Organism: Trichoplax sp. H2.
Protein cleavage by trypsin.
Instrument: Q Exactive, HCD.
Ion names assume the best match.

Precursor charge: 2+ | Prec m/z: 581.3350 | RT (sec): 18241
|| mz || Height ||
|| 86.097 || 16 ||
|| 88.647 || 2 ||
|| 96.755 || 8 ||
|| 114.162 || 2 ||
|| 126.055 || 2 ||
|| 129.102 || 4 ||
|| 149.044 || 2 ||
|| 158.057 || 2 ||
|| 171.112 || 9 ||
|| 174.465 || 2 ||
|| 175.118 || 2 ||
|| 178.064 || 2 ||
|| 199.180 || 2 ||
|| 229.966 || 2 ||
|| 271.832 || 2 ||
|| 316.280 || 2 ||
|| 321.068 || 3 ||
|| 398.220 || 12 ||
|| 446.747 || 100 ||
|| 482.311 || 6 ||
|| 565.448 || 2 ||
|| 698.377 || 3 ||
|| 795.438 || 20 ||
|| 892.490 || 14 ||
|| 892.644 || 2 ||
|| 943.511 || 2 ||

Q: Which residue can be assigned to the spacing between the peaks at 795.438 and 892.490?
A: It works out to 97.052, which fits proline (P) (residue mass 97.053).

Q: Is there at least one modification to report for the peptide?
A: None to report.

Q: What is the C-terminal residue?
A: Arginine (R).

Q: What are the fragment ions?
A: 175.118 [y1+] | 482.311 [y4+] | 698.377 [y6+] | 795.438 [y7+] | 398.220 [y7++] | 892.490 [y8+] | 446.747 [y8++] | 171.112 [b2+] | 86.097 [imm. L/I]

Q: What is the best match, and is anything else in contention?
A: IGVPPSEPLPR, confident

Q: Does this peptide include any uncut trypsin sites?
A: Zero missed sites.